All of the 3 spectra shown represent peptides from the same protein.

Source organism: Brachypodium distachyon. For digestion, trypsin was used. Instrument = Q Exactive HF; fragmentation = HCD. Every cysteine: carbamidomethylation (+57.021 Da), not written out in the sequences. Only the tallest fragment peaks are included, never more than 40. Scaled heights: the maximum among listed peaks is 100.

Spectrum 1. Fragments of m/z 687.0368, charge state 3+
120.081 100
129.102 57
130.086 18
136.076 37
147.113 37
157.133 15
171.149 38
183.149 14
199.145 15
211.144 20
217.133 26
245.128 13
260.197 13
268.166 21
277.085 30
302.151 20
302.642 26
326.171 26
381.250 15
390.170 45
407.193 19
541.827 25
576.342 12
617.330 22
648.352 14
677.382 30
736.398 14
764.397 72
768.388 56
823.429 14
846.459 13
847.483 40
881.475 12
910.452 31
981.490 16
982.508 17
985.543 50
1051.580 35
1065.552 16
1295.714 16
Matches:
1. KYDPLFPFGFGLTTEAKK | very strong
Fragment assignments:
147.113: y1+
576.342: y5+
677.382: y6+
847.483: y8+
1051.580: y10+
1295.714: y12+
648.352: y12++
407.193: b3+
617.330: b5+
764.397: b6+
1065.552: b9+
129.102: y1-H2O+
130.086: y1-NH3+
390.170: b3-NH3+
736.398: a6+
183.149: int(PL-CO)
211.144: int(PL)
217.133: int(FP-CO)
245.128: int(FP)
302.151: int(PFG)
326.171: int(DPL)
120.081: F immonium
136.076: Y immonium

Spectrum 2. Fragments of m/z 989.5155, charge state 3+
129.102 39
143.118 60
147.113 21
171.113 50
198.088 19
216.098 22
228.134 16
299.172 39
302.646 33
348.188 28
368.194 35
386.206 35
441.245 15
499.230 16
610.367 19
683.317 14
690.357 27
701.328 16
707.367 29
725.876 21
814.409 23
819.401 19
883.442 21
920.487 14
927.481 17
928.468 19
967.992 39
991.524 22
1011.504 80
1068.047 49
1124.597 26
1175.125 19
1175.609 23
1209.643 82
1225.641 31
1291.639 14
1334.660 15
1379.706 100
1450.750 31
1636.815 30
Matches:
1. AVQSMTTLISGLQGEAPSGFAGRPYVGGSK | strong
Fragment assignments:
147.113: y1+
348.188: y4+
707.367: y7+
920.487: y9+
991.524: y10+
1379.706: y14+
690.357: y14++
1450.750: y15+
725.876: y15++
1636.815: y17+
967.992: y20++
1011.504: y21++
1068.047: y22++
1124.597: y23++
1175.125: y24++
1225.641: y25++
1334.660: y27++
171.113: b2+
299.172: b3+
386.206: b4+
129.102: y1-H2O+
368.194: b4-H2O+
499.230: b5-H2O+
701.328: b7-H2O+
814.409: b8-H2O+
928.468: b9-NH3+
143.118: a2+
198.088: int(QS-H2O)
216.098: int(QS)
228.134: int(VQ)

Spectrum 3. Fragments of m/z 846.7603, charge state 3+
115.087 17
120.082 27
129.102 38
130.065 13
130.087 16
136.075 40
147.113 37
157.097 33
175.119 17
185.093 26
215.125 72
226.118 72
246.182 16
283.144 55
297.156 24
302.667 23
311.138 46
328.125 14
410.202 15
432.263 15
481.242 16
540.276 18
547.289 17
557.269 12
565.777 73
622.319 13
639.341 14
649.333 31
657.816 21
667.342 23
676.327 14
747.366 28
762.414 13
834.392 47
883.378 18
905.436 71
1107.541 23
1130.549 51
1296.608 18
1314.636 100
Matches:
1. YFIGSVLSGGGSVPSPQASAEDWVK | very strong
Fragment assignments:
147.113: y1+
246.182: y2+
432.263: y3+
547.289: y4+
676.327: y5+
747.366: y6+
834.392: y7+
905.436: y8+
1130.549: y10+
565.777: y10++
1314.636: y12+
657.816: y12++
311.138: b2+
481.242: b4+
667.342: b6+
129.102: y1-H2O+
130.087: y1-NH3+
557.269: y10-NH3++
1296.608: y12-H2O+
649.333: b6-H2O+
762.414: b7-H2O+
1107.541: b12-H2O+
283.144: a2+
157.097: int(PS-CO)
185.093: int(PS)
226.118: int(PQ)
297.156: int(PQA)
410.202: int(PSPQ)
120.082: F immonium
136.075: Y immonium

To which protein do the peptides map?
Beta-glucosidase (LOC100822901, I1GNA2).

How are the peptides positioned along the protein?
YFIGSVLSGGGSVPSPQASAEDWVK (70-94), AVQSMTTLISGLQGEAPSGFAGRPYVGGSK (191-220), KYDPLFPFGFGLTTEAKK (607-624).

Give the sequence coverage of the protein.
covered=73; length=624 residues; coverage=12%